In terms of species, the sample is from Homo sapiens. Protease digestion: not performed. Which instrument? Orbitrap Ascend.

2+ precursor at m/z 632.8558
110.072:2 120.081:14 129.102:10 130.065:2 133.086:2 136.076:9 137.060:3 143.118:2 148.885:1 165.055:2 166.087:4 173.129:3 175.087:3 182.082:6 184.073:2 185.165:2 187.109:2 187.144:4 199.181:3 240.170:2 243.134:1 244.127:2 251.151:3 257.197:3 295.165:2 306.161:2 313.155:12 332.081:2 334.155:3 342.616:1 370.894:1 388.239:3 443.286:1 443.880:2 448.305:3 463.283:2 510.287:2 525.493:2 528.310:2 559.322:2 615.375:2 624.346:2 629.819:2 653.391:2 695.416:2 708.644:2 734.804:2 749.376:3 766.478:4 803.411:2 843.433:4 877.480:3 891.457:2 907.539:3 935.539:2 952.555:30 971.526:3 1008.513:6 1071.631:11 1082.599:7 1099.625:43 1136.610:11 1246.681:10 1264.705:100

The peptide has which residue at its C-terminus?
That is phenylalanine (F).

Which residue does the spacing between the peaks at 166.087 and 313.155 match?
A gap of 147.068 fits phenylalanine (F), residue mass 147.068.

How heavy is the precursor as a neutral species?
It comes to 1263.697 Da, via (m/z − 1.00728) × 2.

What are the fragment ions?
immonium H: 110.07
immonium F: 120.08
y1: 166.09
b2-17: 240.17
b2: 257.20
y2: 313.16
b3: 388.24
internal MKHL: 510.29
p-17(2+): 624.35
b5: 653.39
y5: 749.38
b6: 766.48
y6: 877.48
b7: 952.56
y7: 1008.51
a8: 1071.63
b8-17: 1082.60
b8: 1099.63
y8: 1136.61
p: 1264.71

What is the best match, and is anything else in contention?
KKMKHLWFF
ID confidence: 0.99
Other possibilities: n/a

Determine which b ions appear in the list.
b2, b3, b5, b6, b7 and b8.

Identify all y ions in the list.
y1, y2, y5, y6, y7 and y8.

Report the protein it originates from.
Immunoglobulin heavy variable 4-39 (IGHV4-39, P01824), residues 6 to 14.